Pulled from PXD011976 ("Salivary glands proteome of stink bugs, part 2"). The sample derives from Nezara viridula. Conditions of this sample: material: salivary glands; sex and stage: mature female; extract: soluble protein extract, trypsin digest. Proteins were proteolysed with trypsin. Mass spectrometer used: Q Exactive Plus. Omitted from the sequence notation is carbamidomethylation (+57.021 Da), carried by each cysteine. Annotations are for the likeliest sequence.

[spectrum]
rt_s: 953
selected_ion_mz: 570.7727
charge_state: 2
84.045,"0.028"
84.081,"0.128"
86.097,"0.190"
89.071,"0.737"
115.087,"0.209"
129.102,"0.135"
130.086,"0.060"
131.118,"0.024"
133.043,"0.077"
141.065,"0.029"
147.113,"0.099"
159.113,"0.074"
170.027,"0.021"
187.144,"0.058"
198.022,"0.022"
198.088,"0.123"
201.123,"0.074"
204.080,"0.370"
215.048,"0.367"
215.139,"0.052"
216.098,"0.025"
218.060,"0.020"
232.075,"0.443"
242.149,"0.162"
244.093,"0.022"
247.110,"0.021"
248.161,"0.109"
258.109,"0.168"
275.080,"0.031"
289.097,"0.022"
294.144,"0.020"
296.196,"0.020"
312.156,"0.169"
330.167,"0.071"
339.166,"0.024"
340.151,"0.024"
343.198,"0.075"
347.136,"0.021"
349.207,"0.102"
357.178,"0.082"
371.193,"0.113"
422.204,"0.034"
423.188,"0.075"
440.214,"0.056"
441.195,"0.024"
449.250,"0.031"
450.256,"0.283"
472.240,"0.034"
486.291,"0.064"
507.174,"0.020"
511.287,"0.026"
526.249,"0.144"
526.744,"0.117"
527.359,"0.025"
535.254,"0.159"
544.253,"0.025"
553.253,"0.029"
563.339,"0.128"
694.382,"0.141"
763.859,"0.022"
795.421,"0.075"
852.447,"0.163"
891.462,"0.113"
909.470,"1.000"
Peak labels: 84.08 (Imm-K-17) | 86.10 (Imm-L/I) | 129.10 (y(1)-18) | 130.09 (y(1)-17) | 133.04 (Imm-C(cam)) | 147.11 (y(1)) | 187.14 (int. IT-28) | 198.09 (int. GGT-18) | 204.08 (a(2)) | 215.14 (int. IT) | 216.10 (int. GGT) | 218.06 (int. CG) | 232.08 (b(2)) | 248.16 (y(2)) | 275.08 (int. CGG) | 289.10 (b(3)) | 347.14 (int. GGTM) | 349.21 (y(3)) | 450.26 (y(4)) | 526.25 (y(10)-18^2) | 526.74 (y(10)-17^2) | 535.25 (y(10)^2) | 563.34 (y(5)) | 694.38 (y(6)) | 795.42 (y(7)) | 852.45 (y(8)) | 891.46 (y(9)-18) | 909.47 (y(9))
Peptide matches:
  ACGGTMITTTK (very strong)
Mods: only the fixed ones
Calculated monoisotopic mass: 1139.5315 Da
Precursor mass error: -0.6 ppm
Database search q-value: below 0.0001
Protein match: T-complex protein 1 subunit eta (NEZAVI_LOCUS1167, A0A9P0DZX5)
Taxon: Nezara viridula